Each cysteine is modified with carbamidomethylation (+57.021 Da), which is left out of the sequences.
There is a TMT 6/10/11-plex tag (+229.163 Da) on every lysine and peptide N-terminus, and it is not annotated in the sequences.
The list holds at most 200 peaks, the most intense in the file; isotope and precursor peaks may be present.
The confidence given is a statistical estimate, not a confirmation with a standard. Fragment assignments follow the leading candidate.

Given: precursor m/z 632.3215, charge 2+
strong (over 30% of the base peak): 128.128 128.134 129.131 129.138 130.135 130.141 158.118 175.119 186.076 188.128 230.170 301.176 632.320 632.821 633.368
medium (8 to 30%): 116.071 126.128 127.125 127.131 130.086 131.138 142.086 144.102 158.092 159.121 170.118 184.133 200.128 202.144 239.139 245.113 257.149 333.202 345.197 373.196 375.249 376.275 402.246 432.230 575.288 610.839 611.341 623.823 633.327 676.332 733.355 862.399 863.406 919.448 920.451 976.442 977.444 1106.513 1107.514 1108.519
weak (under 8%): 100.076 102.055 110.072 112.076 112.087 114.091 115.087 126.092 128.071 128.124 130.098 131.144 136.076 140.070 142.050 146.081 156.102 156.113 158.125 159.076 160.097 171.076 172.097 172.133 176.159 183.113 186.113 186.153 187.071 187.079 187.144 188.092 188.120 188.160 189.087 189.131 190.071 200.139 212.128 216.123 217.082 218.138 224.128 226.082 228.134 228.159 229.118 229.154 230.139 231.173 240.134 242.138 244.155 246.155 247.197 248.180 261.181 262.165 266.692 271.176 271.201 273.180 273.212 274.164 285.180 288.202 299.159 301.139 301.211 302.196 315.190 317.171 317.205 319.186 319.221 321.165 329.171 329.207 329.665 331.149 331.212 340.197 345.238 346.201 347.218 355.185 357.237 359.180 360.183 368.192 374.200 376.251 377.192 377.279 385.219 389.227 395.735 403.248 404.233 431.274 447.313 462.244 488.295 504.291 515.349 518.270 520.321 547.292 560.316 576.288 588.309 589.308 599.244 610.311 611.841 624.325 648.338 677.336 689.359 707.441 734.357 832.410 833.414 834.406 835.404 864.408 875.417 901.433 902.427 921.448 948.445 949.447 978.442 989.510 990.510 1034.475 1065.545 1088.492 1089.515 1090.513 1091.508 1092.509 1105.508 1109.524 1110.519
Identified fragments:
632.320 → parent++
130.141 → tag reporter
632.821 → parent++ isotope
230.170 → cleaved tag
130.135 → tag reporter
128.128 → tag reporter
129.138 → tag reporter
175.119 → y1+
128.134 → tag reporter
129.131 → tag reporter
127.125 → tag reporter
919.448 → y8+
127.131 → tag reporter
345.197 → b1+
126.128 → tag reporter
633.327 → parent++ 2nd isotope
131.138 → tag reporter
862.399 → b6+
920.451 → y8+ isotope
976.442 → b7+
402.246 → y3+
158.092 → y1-NH3+
733.355 → b5+
432.230 → b2+
575.288 → b3+
676.332 → b4+
863.406 → b6+ isotope
977.444 → b7+ isotope
102.055 → immonium E
834.406 → a6+
404.233 → a2+
385.219 → y3-NH3+
921.448 → y8+ 2nd isotope
112.087 → immonium R-NH3
734.357 → b5+ isotope
588.309 → y5+
403.248 → y3+ isotope
288.202 → y2+
231.173 → cleaved tag isotope
901.433 → y8-H2O+
832.410 → y7+
547.292 → a3+
317.205 → a1+
271.176 → y2-NH3+
978.442 → b7+ 2nd isotope
648.338 → a4+
948.445 → a7+
864.408 → b6+ 2nd isotope
835.404 → a6+ isotope
833.414 → y7+ isotope
576.288 → b3+ isotope
131.144 → tag reporter
677.336 → b4+ isotope
589.308 → y5+ isotope
128.124 → tag reporter
346.201 → b1+ isotope
689.359 → y6+
949.447 → a7+ isotope
Ranked matches:
1. DSE[+14.0157]TGENIR - 0.90
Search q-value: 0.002 | Protein: Stress-70 protein, mitochondrial (Hspa9, P38647) | Location: 626-634 | Organism: Mus musculus | Stretches of unproven order: none

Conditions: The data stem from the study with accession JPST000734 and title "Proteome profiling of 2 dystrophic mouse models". The material is from Mus musculus. Sample details: strain: C57BL/6 background; material: tibialis anterior muscle; health: mixed: healthy and Duchenne muscular dystrophy models; time: 16 weeks of age; multiplexed genotypes: wild type, mdx, mdx52 (3 mice each); fraction: IEF fraction 32. Cleavage enzyme: trypsin. Tandem mass spectra were obtained on Q Exactive by means of HCD fragmentation.